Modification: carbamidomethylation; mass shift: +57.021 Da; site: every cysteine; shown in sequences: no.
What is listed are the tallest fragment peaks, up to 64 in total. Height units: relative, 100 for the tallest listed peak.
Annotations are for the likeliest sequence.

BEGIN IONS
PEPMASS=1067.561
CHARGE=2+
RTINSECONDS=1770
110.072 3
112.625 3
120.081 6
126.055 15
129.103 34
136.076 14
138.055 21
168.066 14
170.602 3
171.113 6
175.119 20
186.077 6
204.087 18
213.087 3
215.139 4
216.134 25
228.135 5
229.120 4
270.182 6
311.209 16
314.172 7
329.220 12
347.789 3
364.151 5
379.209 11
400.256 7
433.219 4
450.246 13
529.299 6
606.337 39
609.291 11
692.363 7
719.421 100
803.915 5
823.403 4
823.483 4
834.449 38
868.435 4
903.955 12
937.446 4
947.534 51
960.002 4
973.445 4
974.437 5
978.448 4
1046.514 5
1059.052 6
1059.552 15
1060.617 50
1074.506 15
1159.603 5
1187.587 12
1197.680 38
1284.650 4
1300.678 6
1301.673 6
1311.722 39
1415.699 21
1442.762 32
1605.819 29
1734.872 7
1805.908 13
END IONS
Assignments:
719.421: y7
947.534: y9
1060.617: y10
606.337: y6
1311.722: y12
834.449: y8
1197.680: y11
1442.762: y13
1605.819: y14
216.134: b2
1415.699: b12
175.119: y1
311.209: b3-H2O
1059.552: precursor-NH3²⁺+i
1074.506: b9
136.076: Y immonium
450.246: y4
1805.908: y16
1187.587: b10
329.220: b3
379.209: y3
1734.872: y15
314.172: int(IAE)
400.256: b4
692.363: b6
1059.052: precursor-NH3²⁺
270.182: int(IGV)
171.113: int(IG)
1301.673: b11+i
529.299: b5
1300.678: b11
120.081: F immonium
1159.603: a10
228.135: int(GVA)
1046.514: a9
364.151: int(AEY)
960.002: y17²⁺
433.219: y4-NH3
823.403: b7
937.446: b8
229.120: int(ID)
110.072: H immonium
Candidate peptides: {"SKIAEYMNHLIDIGVAGFR": "99%"}
PTMs: none
Elemental formula: C96H152N26O27S
Backbone bonds with an ion: 15 of 18
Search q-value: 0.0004
Precursor neutral mass: 2133.107 Da
Order taken from the database: S1-K2, G14-V15, G17-F18

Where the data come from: Sample organism: Homo sapiens. Proteins were digested with trypsin. Mass spectrometer: Q Exactive HF.